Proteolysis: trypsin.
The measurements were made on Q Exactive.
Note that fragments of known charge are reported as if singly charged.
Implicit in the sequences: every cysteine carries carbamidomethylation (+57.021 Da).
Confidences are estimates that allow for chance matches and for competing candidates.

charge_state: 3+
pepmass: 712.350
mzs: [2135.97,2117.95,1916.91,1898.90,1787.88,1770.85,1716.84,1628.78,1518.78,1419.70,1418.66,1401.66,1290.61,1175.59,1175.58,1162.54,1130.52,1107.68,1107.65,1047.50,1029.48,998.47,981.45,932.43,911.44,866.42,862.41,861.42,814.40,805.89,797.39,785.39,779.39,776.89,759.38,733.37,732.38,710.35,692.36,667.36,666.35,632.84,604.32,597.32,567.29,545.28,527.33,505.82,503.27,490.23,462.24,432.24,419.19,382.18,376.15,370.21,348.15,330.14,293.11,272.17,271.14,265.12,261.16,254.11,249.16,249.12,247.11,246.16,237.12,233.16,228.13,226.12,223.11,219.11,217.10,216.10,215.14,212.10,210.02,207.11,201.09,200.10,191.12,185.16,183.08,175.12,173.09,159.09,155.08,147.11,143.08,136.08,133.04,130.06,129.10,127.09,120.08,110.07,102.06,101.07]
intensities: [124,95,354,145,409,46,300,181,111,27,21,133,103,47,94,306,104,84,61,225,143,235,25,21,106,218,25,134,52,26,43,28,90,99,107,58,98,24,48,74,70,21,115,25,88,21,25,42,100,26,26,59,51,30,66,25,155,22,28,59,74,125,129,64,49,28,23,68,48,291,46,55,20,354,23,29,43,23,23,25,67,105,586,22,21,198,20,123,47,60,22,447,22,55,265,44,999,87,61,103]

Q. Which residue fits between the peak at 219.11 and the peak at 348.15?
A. The gap equals 129.04 and corresponds to glutamate (E), which has a residue mass of 129.04.

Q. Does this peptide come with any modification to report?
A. None to report.

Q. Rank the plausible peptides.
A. AFEAAQVQDKWEQTAWAR
Estimated probability: 99%

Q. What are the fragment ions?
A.
120.08 imm. F
191.12 a2
1787.88 y15
1916.91 y16
219.11 b2
1716.84 y14
1047.50 y8
175.12 y1
1628.78 y13-NH3
348.15 b3
1898.90 y16-H2O
1029.48 y8-H2O
861.42 y7
1401.66 y11-NH3
159.09 imm. W
604.32 y5
759.38 y12++
200.10 internal AQ
1290.61 y10
101.07 imm. Q
503.27 y4
732.38 y6
271.14 internal AAQ
246.16 y2
201.09 internal EA
102.06 imm. E
432.24 y3
814.40 y13-H2O++
419.19 b4
1175.59 y9
155.08 internal TA-H2O
1770.85 y15-NH3
228.13 internal QV
462.24 a5
490.23 b5
370.21 internal AAQV
143.08 internal AA
330.14 b3-H2O
183.08 internal EA-H2O
173.09 internal TA

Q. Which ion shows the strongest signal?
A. That peak, m/z 120.08, is imm. F: the immonium ion of phenylalanine.